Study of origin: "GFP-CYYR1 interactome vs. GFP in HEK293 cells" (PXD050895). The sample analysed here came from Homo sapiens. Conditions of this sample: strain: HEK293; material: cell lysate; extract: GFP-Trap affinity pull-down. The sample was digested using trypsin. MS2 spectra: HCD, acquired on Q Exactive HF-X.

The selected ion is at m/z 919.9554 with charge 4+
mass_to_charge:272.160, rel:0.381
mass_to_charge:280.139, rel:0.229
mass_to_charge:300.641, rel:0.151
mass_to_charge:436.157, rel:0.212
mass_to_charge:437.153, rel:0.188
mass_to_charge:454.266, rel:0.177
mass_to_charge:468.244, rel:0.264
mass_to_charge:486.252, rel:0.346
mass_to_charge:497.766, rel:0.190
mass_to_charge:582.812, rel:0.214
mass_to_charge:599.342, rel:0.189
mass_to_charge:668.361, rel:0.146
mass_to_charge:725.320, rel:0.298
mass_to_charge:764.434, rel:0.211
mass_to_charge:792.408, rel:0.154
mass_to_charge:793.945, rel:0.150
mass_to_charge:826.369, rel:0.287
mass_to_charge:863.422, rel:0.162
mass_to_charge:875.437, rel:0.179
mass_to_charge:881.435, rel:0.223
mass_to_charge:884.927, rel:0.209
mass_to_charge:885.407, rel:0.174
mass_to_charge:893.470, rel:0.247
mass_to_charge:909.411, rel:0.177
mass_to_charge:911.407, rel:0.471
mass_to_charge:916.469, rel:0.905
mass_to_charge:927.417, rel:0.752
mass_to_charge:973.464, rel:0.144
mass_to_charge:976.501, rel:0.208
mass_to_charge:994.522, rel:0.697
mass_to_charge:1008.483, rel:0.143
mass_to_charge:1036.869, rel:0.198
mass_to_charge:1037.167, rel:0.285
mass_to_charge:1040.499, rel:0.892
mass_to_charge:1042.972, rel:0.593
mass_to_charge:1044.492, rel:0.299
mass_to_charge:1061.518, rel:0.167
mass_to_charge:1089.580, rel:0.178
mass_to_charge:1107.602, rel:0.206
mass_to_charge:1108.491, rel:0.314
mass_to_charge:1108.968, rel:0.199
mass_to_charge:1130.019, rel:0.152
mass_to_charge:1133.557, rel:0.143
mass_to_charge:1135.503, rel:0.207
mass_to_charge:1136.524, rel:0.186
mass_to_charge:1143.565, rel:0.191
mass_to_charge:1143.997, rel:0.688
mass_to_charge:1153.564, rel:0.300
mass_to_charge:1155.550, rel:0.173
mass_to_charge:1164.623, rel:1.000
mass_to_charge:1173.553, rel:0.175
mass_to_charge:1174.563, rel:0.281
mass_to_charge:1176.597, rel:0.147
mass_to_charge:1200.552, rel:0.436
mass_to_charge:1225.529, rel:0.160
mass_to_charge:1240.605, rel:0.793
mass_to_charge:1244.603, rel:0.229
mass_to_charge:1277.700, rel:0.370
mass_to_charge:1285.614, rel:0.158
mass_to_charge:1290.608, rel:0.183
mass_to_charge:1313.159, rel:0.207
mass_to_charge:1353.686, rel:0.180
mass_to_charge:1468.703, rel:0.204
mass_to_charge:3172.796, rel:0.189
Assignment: AAHSEGNTTAGLDMREGTIGDMAILGITESFQVKR (high)
Mass error: -1.6 ppm | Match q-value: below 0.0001 | Protein: T-complex protein 1 subunit beta (CCT2, P78371) | Precursor neutral mass: 3675.792 Da
Labelled peaks:
mass_to_charge:272.160, rel:0.381, ion:GTI internal
mass_to_charge:280.139, rel:0.229, ion:b3
mass_to_charge:300.641, rel:0.151, ion:unknown
mass_to_charge:436.157, rel:0.212, ion:unknown
mass_to_charge:437.153, rel:0.188, ion:unknown
mass_to_charge:454.266, rel:0.177, ion:unknown
mass_to_charge:468.244, rel:0.264, ion:unknown
mass_to_charge:486.252, rel:0.346, ion:unknown
mass_to_charge:497.766, rel:0.190, ion:y8^2+
mass_to_charge:582.812, rel:0.214, ion:y10^2+
mass_to_charge:599.342, rel:0.189, ion:unknown
mass_to_charge:668.361, rel:0.146, ion:unknown
mass_to_charge:725.320, rel:0.298, ion:unknown
mass_to_charge:764.434, rel:0.211, ion:y6
mass_to_charge:792.408, rel:0.154, ion:unknown
mass_to_charge:793.945, rel:0.150, ion:unknown
mass_to_charge:826.369, rel:0.287, ion:unknown
mass_to_charge:863.422, rel:0.162, ion:unknown
mass_to_charge:875.437, rel:0.179, ion:unknown
mass_to_charge:881.435, rel:0.223, ion:unknown
mass_to_charge:884.927, rel:0.209, ion:unknown
mass_to_charge:885.407, rel:0.174, ion:unknown
mass_to_charge:893.470, rel:0.247, ion:y7
mass_to_charge:909.411, rel:0.177, ion:unknown
mass_to_charge:911.407, rel:0.471, ion:unknown
mass_to_charge:916.469, rel:0.905, ion:unknown
mass_to_charge:927.417, rel:0.752, ion:unknown
mass_to_charge:973.464, rel:0.144, ion:unknown
mass_to_charge:976.501, rel:0.208, ion:y8-H2O
mass_to_charge:994.522, rel:0.697, ion:y8
mass_to_charge:1008.483, rel:0.143, ion:unknown
mass_to_charge:1036.869, rel:0.198, ion:unknown
mass_to_charge:1037.167, rel:0.285, ion:unknown
mass_to_charge:1040.499, rel:0.892, ion:unknown
mass_to_charge:1042.972, rel:0.593, ion:b21^2+
mass_to_charge:1044.492, rel:0.299, ion:unknown
mass_to_charge:1061.518, rel:0.167, ion:unknown
mass_to_charge:1089.580, rel:0.178, ion:y9-H2O
mass_to_charge:1107.602, rel:0.206, ion:y9
mass_to_charge:1108.491, rel:0.314, ion:b22^2+
mass_to_charge:1108.968, rel:0.199, ion:unknown
mass_to_charge:1130.019, rel:0.152, ion:unknown
mass_to_charge:1133.557, rel:0.143, ion:unknown
mass_to_charge:1135.503, rel:0.207, ion:b23-NH3^2+
mass_to_charge:1136.524, rel:0.186, ion:unknown
mass_to_charge:1143.565, rel:0.191, ion:unknown
mass_to_charge:1143.997, rel:0.688, ion:b23^2+
mass_to_charge:1153.564, rel:0.300, ion:unknown
mass_to_charge:1155.550, rel:0.173, ion:unknown
mass_to_charge:1164.623, rel:1.000, ion:y10
mass_to_charge:1173.553, rel:0.175, ion:unknown
mass_to_charge:1174.563, rel:0.281, ion:unknown
mass_to_charge:1176.597, rel:0.147, ion:unknown
mass_to_charge:1200.552, rel:0.436, ion:b24^2+
mass_to_charge:1225.529, rel:0.160, ion:b13
mass_to_charge:1240.605, rel:0.793, ion:unknown
mass_to_charge:1244.603, rel:0.229, ion:unknown
mass_to_charge:1277.700, rel:0.370, ion:y11
mass_to_charge:1285.614, rel:0.158, ion:b26^2+
mass_to_charge:1290.608, rel:0.183, ion:unknown
mass_to_charge:1313.159, rel:0.207, ion:unknown
mass_to_charge:1353.686, rel:0.180, ion:unknown
mass_to_charge:1468.703, rel:0.204, ion:unknown
mass_to_charge:3172.796, rel:0.189, ion:unknown